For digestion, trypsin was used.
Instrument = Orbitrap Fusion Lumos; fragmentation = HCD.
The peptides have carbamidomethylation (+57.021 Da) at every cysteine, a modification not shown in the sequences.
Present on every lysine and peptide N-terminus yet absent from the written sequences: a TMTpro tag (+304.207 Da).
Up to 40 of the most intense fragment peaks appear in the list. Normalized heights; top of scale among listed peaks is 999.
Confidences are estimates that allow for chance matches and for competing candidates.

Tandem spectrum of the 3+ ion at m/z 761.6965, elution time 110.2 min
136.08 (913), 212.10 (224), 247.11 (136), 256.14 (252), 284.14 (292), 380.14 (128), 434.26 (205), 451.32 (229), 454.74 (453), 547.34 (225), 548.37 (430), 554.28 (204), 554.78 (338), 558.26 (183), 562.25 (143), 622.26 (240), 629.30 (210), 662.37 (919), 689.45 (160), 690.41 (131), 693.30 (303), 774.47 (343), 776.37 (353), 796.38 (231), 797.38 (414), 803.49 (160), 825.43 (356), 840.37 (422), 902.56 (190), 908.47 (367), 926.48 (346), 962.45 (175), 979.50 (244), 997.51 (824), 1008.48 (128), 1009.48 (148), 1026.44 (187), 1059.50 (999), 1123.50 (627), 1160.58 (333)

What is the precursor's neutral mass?
In daltons, 2282.068, from (m/z − 1.00728) × 3.

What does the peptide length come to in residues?
It has 16 residues.

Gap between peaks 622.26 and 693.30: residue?
The spacing comes out at 71.04. That corresponds to alanine (A), residue mass 71.04.

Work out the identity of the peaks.
622.26: y5, 693.30: y6 +A, 840.37: y7 +F, 1026.44: y8 +W, 1123.50: y9 +P, 562.25: y9^2+, 434.26: b1 +E, 547.34: b2 +I, 662.37: b3 +D, 825.43: b4 +Y, 926.48: b5 +T, 997.51: b6 +A, 1160.58: b7 +Y, 558.26: y5-CH4SO, 629.30: y6-CH4SO, 776.37: y7-CH4SO, 962.45: y8-CH4SO, 1059.50: y9-CH4SO, 908.47: b5-H2O, 979.50: b6-H2O, 256.14: int. PW-CO, 284.14: int. PW, 380.14: int. DYT, 136.08: imm Y

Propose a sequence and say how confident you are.
EIDYTAYPWFAGNM[Oxidation]ER [99%]